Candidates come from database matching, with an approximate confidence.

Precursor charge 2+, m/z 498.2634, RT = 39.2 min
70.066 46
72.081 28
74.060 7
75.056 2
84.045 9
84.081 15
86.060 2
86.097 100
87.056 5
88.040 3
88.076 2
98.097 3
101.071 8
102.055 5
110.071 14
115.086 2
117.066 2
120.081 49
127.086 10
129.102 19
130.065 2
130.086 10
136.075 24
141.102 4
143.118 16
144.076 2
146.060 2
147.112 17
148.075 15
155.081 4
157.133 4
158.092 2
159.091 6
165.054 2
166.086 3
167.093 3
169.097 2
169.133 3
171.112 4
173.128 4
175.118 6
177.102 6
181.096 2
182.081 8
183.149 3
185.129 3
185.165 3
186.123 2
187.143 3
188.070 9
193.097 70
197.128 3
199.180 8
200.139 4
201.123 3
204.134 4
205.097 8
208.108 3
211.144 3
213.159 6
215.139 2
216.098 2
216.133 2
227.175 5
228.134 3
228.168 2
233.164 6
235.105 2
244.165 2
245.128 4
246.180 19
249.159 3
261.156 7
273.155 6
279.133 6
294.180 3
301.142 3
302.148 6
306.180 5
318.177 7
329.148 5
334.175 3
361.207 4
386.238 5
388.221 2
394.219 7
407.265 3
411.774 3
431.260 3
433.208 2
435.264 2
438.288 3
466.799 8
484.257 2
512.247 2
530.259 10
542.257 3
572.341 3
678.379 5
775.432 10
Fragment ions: y1 +K 147.11, y2 +V 246.18, y3 +D 361.21, y6 +GFI 678.38, y7 +P 775.43, y7(2+) 388.22, y1-H2O 129.10, y1-NH3 130.09, y2-H2O 228.17, a1 193.10, int PG-CO 127.09, int PG 155.08, int GF-CO 177.10, int GF 205.10, int PGF 302.15, int GFID 433.21, int PGFID 530.26, Imm-P 70.07, Imm-V 72.08, Imm-K-NH3 84.08, Imm-L/I 86.10, Imm-D 88.04, Imm-F 120.08, Imm-Y 136.08
Hits:
#1 [Carbamidomethyl]-YPGFIDVK - moderate, 65%

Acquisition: Sample conditions: material: liver. Proteolysis was carried out with trypsin. MS2 fragmentation method: HCD.